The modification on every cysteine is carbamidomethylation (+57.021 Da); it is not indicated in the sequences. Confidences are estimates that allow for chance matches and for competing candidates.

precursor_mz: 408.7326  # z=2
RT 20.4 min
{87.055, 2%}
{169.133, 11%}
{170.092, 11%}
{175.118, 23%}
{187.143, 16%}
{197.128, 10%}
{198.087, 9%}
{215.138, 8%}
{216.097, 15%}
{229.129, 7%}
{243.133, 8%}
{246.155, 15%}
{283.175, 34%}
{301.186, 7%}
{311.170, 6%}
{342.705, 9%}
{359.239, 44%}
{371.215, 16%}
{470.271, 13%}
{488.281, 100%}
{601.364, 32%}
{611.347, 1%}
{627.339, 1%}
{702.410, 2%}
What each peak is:
175.118	y1 +R
246.155	y2 +A
359.239	y3 +I
488.281	y4 +E
601.364	y5 +L
301.186	y5(2+)
702.410	y6 +T
216.097	b3 +GGT
229.129	y2-17
470.271	y4-18
342.705	y6-18(2+)
371.215	y7-18(2+)
198.087	b3-18
311.170	b4-18
87.055	a2
187.143	internal TL-28
197.128	internal TL-18
215.138	internal TL
243.133	internal LE
Possible peptides: {"GGTLEIAR": "near certain"}
Modifications: none
Molecular formula: C34H61N11O12
Theoretical neutral mass: 815.4501 Da
Error: +0.6 ppm
Intensity explained: 85%
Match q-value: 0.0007
Neutral mass: 815.451 Da

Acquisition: Species: Mycolicibacterium smegmatis. Experimental condition: material: cells; genotype: ApeB-FLAG; treatment: anhydrotetracycline induction; dose: 10 ng/mL anhydrotetracycline; time: stationary phase (24 h); medium: Middlebrook 7H9 with 0.2% glycerol and 0.05% Tween 80; extract: anti-FLAG immunoprecipitation eluate. The peptides result from digestion with trypsin. Data were collected with HCD fragmentation on Orbitrap Fusion Lumos.